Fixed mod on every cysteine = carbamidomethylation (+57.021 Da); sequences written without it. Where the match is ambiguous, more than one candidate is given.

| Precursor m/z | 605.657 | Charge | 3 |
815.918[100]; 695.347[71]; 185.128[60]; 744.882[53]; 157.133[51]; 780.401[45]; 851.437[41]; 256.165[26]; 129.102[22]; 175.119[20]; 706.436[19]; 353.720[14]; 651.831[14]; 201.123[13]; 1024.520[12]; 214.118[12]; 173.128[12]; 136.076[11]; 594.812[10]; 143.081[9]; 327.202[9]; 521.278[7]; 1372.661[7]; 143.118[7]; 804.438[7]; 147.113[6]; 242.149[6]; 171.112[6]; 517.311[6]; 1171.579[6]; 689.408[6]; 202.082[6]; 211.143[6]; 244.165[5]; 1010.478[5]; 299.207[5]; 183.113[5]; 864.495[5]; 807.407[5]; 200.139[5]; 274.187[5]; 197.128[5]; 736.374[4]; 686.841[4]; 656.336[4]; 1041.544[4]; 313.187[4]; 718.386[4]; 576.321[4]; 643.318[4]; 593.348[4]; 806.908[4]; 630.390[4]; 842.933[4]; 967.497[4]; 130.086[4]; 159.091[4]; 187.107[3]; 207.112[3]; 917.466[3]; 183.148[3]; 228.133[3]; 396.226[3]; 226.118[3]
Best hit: LAAAVSNFGYDLYRVR, 99%
PTMs: none
Share of listed intensity explained: 83%
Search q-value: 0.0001
Precursor neutral mass: 1813.949 Da
Residues whose order the peaks leave open: G9-D11, Y13-R14
Fragment assignments: 175.119 (y1), 274.187 (y2), 593.348 (y4), 706.436 (y5), 353.720 (y5++), 1041.544 (y8), 521.278 (y8++), 594.812 (y9++), 651.831 (y10++), 695.347 (y11++), 744.882 (y12++), 780.401 (y13++), 815.918 (y14++), 851.437 (y15++), 185.128 (b2), 256.165 (b3), 327.202 (b4), 576.321 (y4-NH3), 689.408 (y5-NH3), 804.438 (y6-NH3), 967.497 (y7-NH3), 1024.520 (y8-NH3), 1171.579 (y9-NH3), 643.318 (y10-NH3++), 1372.661 (y11-NH3), 686.841 (y11-NH3++), 736.374 (y12-NH3++), 806.908 (y14-H2O++), 807.407 (y14-NH3++), 157.133 (a2), 299.207 (a4), 143.081 (internal-AA), 143.118 (internal-AV-CO), 171.112 (internal-AV), 187.107 (internal-VS), 202.082 (internal-SN), 214.118 (internal-AAA), 242.149 (internal-AAV), 313.187 (internal-AAAV), 136.076 (imm. Y)

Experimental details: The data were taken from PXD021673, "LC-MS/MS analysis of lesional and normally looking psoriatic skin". Organism: Homo sapiens. Experimental condition: material: healthy skin; clinical group: healthy volunteer. Digested with trypsin. Mass spectrometer Q Exactive, fragmentation HCD.